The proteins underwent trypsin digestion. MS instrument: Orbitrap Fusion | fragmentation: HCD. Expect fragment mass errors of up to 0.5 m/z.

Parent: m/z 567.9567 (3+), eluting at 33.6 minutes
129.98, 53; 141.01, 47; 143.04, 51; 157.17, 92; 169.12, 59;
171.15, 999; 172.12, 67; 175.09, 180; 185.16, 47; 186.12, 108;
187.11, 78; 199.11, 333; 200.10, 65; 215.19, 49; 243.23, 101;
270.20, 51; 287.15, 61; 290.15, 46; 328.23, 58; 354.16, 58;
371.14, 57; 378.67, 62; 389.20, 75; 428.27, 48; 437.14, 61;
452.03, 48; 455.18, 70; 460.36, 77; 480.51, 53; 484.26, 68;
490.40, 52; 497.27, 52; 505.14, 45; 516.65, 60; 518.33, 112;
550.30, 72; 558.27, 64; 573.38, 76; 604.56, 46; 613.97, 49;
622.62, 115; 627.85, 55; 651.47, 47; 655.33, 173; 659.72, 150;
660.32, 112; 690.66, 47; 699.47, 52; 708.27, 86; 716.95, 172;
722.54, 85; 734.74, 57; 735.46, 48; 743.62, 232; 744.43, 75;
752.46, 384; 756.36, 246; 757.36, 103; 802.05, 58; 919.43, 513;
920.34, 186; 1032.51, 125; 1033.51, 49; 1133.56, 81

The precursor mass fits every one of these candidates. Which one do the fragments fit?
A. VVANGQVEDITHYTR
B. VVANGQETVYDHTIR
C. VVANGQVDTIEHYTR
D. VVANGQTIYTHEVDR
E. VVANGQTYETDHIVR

Candidate D, VVANGQTIYTHEVDR. Compare the matched b and y ions: 8 for A, 11 for B, 10 for C, 19 for D and 11 for E.

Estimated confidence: 99%
Annotation: 157.17 (y1-H2O), 171.15 (a2), 175.09 (y1), 199.11 (b2), 270.20 (b3), 290.15 (y2), 328.23 (y5²⁺), 371.14 (y3-H2O), 389.20 (y3), 460.36 (y7²⁺), 518.33 (y4), 655.33 (y5), 659.72 (y11²⁺), 716.95 (y12²⁺), 752.46 (y13²⁺), 756.36 (y6), 757.36 (y6+i), 802.05 (y14²⁺), 919.43 (y7), 920.34 (y7+i), 1032.51 (y8), 1033.51 (y8+i), 1133.56 (y9)